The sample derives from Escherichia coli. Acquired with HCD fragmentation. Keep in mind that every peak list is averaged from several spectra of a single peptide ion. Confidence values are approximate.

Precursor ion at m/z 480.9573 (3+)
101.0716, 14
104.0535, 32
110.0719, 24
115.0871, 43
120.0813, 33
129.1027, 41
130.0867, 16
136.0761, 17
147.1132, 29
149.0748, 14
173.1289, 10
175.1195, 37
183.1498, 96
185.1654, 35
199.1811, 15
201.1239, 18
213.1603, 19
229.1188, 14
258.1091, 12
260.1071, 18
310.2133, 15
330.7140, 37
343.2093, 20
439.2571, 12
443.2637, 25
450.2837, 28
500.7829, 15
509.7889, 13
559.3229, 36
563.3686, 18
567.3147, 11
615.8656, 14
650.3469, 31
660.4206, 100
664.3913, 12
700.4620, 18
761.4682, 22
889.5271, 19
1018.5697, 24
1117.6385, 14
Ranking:
- LPIVEQTPLFKR - 99%
Elemental formula: C68H113N17O17
Calculated mass: 1439.8500 Da
Backbone bonds with an ion: 10 of 11
From protein: Histidine--tRNA ligase (hisS, P60906)
Location: 43-54
Taxon: Escherichia coli
Residues the ladder does not order: F10-K11
What each peak is: 101.0716 = immonium Q, 120.0813 = immonium F, 175.1195 = y1, 183.1498 = a2, 185.1654 = int. IV-CO, 201.1239 = int. VE-CO, 213.1603 = int. IV, 229.1188 = int. VE, 258.1091 = int. EQ, 310.2133 = int. PIV, 330.7140 = y5^2+, 439.2571 = int. PIVE, 443.2637 = y11^3+, 450.2837 = y3, 500.7829 = y8-H2O^2+, 509.7889 = y8^2+, 559.3229 = y9^2+, 563.3686 = y4, 567.3147 = int. PIVEQ, 615.8656 = y10^2+, 660.4206 = y5, 664.3913 = y11^2+, 761.4682 = y6, 889.5271 = y7, 1018.5697 = y8, 1117.6385 = y9